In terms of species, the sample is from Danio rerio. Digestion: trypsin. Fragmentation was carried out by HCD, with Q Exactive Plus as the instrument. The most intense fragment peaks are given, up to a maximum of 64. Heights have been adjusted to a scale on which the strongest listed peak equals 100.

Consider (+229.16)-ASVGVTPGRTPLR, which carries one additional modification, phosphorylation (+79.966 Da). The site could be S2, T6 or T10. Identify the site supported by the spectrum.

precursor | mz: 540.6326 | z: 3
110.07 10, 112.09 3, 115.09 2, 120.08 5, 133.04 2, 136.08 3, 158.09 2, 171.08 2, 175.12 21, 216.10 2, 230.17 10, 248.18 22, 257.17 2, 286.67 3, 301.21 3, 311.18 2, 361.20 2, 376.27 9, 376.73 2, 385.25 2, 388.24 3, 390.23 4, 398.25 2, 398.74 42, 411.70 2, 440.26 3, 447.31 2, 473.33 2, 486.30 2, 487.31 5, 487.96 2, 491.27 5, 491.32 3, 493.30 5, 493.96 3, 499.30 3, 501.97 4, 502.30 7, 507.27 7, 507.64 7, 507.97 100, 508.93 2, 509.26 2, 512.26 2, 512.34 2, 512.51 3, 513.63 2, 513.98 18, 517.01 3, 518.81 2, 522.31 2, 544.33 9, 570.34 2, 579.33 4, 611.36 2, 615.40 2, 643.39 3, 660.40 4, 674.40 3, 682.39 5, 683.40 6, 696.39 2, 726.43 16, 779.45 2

T6 is the site: (+229.16)-ASVGVT(+79.97)PGRTPLR. b2+ at 388.24, b3+ at 487.31 and b4+ at 544.33 can be matched with the modification on T6, but not with it on S2. The site that agrees with y7++ at 398.74 and y4+ at 486.30 is T6 and not T10.

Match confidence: 99%
Annotation: 112.09 immonium R-NH3, 158.09 y1-NH3+, 175.12 y1+, 230.17 cleaved tag, 301.21 b1+, 311.18 internal PGR, 385.25 y3+, 388.24 b2+, 390.23 y7-NH3++, 398.74 y7++, 440.26 y8-H3PO4++, 486.30 y4+, 487.31 b3+, 507.97 p-H3PO4+++, 518.81 b9-H3PO4++, 544.33 b4+, 611.36 y12-H3PO4++, 615.40 a5+, 643.39 b5+, 674.40 b12-H3PO4++, 682.39 y6-NH3+, 726.43 b6-H3PO4+, 779.45 y7-NH3+